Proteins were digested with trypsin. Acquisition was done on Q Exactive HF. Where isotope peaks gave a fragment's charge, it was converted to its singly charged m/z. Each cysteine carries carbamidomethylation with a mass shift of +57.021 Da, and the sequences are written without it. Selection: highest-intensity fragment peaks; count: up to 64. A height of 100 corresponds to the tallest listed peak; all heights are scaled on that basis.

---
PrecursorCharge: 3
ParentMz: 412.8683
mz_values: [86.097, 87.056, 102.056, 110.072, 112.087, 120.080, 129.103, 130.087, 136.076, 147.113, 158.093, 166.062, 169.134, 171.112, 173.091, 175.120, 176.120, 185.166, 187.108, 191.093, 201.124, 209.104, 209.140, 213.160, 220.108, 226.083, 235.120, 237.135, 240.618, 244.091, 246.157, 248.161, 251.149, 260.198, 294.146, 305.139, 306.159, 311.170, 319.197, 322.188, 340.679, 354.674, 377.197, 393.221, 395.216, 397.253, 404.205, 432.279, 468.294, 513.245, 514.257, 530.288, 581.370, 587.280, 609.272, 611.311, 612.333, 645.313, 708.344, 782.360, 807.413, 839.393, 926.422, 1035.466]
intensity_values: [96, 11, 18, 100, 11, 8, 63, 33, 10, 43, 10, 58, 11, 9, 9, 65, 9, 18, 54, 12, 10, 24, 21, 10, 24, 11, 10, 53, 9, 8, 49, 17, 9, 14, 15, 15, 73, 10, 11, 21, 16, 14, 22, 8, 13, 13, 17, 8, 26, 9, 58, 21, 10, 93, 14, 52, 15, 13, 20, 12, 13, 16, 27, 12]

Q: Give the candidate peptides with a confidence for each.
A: NPVSGHDHFAR (99%)

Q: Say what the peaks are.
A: a1 at 87.056; imm(H) at 110.072; imm(R-NH3) at 112.087; imm(F) at 120.080; y1-NH3 at 158.093; y1 at 175.120; y2 at 246.157; b3-NH3 at 294.146; b3 at 311.170; y3 at 393.221; y9++ at 513.245; y4 at 530.288; y5 at 645.313; y6 at 782.360; y7 at 839.393; y8 at 926.422

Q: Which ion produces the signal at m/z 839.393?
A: m/z 839.393 corresponds to y7, i.e. the last 7 residues (GHDHFAR), charge 1+.

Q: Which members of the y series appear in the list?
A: y1, y2, y3, y4, y5, y6, y7, y8 and y9.

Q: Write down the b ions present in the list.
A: b3.